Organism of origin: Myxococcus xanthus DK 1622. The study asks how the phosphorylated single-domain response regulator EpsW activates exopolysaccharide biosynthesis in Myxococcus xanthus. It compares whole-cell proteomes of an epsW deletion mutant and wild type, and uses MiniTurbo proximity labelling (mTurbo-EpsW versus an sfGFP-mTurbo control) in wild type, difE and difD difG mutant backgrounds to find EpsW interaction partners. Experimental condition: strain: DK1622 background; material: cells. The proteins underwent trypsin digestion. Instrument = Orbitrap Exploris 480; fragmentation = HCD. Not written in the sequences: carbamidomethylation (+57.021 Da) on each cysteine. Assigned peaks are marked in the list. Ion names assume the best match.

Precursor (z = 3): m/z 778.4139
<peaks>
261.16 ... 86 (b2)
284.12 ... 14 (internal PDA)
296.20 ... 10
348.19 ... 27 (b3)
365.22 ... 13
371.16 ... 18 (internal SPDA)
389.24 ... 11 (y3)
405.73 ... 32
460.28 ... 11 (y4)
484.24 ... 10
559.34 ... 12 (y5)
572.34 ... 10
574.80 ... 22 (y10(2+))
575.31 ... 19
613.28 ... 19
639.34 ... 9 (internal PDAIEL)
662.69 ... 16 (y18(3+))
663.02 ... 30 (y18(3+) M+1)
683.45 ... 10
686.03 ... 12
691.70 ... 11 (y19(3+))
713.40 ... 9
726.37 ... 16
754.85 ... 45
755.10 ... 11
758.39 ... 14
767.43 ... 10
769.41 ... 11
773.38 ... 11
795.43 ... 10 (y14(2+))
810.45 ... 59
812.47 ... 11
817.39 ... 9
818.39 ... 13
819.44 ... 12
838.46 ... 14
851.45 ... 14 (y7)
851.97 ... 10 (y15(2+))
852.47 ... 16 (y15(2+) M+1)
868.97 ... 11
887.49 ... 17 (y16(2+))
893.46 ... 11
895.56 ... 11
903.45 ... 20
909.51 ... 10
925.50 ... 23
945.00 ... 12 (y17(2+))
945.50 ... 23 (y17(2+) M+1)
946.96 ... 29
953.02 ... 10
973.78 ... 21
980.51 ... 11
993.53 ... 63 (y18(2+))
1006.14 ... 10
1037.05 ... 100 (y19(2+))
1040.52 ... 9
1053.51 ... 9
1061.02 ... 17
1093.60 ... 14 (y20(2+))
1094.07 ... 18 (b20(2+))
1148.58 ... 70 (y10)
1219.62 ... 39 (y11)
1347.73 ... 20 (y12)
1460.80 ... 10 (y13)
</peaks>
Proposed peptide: FLSPDAIELKAPAEYEVALEK - 99%
Mods: none; Calculated monoisotopic mass: 2332.2202 Da; Precursor error: -0.2 ppm; Backbone bonds with an ion: 16 of 20; Protein's organism: Myxococcus xanthus; Stretches of unproven order: P12-E14, Y15-E16, L19-E20